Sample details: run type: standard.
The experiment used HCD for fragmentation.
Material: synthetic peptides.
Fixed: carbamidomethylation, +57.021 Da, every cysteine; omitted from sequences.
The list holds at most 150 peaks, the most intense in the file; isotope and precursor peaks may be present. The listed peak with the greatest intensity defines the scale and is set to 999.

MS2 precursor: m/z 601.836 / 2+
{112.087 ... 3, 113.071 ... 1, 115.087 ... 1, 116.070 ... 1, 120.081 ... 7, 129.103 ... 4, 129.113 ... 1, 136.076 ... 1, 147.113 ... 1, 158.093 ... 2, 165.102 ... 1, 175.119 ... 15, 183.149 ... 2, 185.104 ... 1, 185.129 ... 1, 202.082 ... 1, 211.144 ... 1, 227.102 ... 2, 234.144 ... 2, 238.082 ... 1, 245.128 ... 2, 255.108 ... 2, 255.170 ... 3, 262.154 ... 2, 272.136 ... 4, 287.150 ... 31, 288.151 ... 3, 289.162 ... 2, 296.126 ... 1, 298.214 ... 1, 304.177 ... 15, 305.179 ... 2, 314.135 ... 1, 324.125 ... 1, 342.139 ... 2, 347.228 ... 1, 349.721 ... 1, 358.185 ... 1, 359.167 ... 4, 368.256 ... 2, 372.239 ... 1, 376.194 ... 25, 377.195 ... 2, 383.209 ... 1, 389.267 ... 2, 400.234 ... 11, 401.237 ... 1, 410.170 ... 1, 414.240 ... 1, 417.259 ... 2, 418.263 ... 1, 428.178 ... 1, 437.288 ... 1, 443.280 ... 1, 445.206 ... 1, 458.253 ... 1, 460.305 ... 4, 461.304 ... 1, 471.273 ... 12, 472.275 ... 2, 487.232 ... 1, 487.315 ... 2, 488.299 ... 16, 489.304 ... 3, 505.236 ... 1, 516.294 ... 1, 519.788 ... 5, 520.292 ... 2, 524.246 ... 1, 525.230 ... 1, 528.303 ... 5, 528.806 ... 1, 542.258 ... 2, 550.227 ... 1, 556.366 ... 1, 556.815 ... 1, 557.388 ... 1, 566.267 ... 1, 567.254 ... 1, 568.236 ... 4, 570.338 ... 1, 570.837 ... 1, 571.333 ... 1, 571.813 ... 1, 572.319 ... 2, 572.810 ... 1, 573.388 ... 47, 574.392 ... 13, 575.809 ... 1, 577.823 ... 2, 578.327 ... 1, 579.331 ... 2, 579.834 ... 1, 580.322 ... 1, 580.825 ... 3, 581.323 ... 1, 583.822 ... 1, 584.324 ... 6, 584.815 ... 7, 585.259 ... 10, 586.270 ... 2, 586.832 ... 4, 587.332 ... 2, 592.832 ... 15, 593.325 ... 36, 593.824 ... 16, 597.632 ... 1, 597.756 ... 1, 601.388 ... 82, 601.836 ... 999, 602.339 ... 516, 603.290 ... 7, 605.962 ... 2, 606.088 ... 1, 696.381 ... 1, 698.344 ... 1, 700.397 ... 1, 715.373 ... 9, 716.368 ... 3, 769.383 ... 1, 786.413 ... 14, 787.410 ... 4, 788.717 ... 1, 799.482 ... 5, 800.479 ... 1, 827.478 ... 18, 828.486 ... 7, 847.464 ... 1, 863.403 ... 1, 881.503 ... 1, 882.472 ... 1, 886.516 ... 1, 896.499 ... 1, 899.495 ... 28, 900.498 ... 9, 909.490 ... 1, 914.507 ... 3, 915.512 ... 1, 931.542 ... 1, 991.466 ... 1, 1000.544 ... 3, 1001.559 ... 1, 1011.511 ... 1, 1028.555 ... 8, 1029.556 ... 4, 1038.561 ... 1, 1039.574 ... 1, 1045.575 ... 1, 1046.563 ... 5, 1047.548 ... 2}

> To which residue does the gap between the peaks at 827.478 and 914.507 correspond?
For a gap of 87.029, the match is serine (S), with residue mass 87.032.

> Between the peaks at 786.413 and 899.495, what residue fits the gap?
Gap 113.082: leucine or isoleucine (L/I), residue mass 113.084.

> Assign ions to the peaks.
{"175.119": "y1", "289.162": "y2", "376.194": "y3", "505.236": "y4", "715.373": "y6", "786.413": "y7", "899.495": "y8", "528.303": "y9++", "304.177": "b2", "417.259": "b3", "488.299": "b4", "349.721": "b6++", "827.478": "b7", "414.240": "b7++", "914.507": "b8", "1028.555": "b9", "158.093": "y1-NH3", "272.136": "y2-NH3", "358.185": "y3-H2O", "359.167": "y3-NH3", "585.259": "y5-NH3", "698.344": "y6-NH3", "769.383": "y7-NH3", "882.472": "y8-NH3", "1038.561": "y9-NH3", "519.788": "y9-NH3++", "287.150": "b2-NH3", "400.234": "b3-NH3", "471.273": "b4-NH3", "896.499": "b8-H2O", "389.267": "a3", "460.305": "a4", "799.482": "a7", "886.516": "a8", "592.832": "precursor-H2O++", "593.325": "precursor-NH3++", "601.836": "precursor++", "183.149": "internal LP-CO", "185.129": "internal LA", "202.082": "internal SN", "211.144": "internal LP", "227.102": "internal PE", "296.126": "internal PES-H2O", "298.214": "internal LAL", "314.135": "internal PES", "428.178": "internal PESN", "112.087": "Imm-R-NH3", "120.081": "Imm-F", "129.113": "Imm-R", "288.151": "b2-NH3 iso1", "305.179": "b2 iso1", "377.195": "y3 iso1", "401.237": "b3-NH3 iso1", "418.263": "b3 iso1", "461.304": "a4 iso1", "472.275": "b4-NH3 iso1", "489.304": "b4 iso1", "520.292": "y9-NH3++ iso1", "528.806": "y9++ iso1", "593.824": "precursor-NH3++ iso1", "602.339": "precursor++ iso1", "787.410": "y7 iso1", "800.479": "a7 iso1", "828.486": "b7 iso1", "900.498": "y8 iso1", "915.512": "b8 iso1", "1029.556": "b9 iso1"}

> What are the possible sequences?
FRLALPESNR
How sure: 99%
Runners-up: none in contention

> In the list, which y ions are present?
y1, y2, y3, y4, y6, y7, y8 and y9.